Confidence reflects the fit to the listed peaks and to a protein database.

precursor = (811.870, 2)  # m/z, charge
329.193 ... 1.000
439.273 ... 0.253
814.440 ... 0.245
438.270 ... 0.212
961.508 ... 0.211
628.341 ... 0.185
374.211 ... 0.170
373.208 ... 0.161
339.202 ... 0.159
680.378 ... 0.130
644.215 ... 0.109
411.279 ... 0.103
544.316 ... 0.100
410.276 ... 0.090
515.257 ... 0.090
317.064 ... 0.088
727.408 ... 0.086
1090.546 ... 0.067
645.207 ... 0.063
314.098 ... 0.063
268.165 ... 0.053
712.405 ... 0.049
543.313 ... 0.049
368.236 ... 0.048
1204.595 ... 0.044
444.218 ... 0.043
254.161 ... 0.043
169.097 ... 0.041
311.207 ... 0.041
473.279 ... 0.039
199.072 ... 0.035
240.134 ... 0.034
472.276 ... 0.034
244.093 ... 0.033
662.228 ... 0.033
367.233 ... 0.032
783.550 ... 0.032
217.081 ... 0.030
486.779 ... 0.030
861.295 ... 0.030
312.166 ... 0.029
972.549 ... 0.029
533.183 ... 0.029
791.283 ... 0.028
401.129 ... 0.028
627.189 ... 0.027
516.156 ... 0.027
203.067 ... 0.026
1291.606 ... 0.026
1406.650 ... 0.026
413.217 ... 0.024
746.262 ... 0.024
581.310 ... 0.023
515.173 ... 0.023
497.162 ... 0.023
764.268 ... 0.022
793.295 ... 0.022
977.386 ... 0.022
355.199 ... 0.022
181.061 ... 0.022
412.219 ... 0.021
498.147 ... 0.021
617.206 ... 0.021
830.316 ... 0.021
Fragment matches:
199.072 → b2-H2O
203.067 → int SD
217.081 → b2
244.093 → int NE
254.161 → int PR
312.166 → y3-NH3
314.098 → b3-H2O
329.193 → y3
355.199 → y7-H2O^2+
401.129 → b4-H2O
444.218 → y4
515.173 → b5-H2O
515.257 → y5
516.156 → b5-NH3
533.183 → b5
628.341 → y6
644.215 → b6-H2O
662.228 → b6
727.408 → y7
791.283 → b7-H2O
814.440 → y8
961.508 → y9
977.386 → b9-H2O
1090.546 → y10
1204.595 → y11
1406.650 → y13
Proposed peptide: ESDSNEFSVIADPRG
Estimated confidence: 99%
Modified residues: none
Formula: C67H103N19O28
Intensity explained: 52%
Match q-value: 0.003
From protein: Endoplasmin (HSP90B1, P14625)
Protein positions: 224-238

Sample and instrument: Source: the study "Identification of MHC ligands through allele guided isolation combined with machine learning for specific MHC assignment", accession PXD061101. Sample origin: Homo sapiens. Sample details: strain: LP-1; material: cell line MHC class I immunopeptides; extract: 20% acetonitrile C18 elution. Digestion protocol: none (no protease). Precursors were fragmented using HCD; instrument: Q Exactive.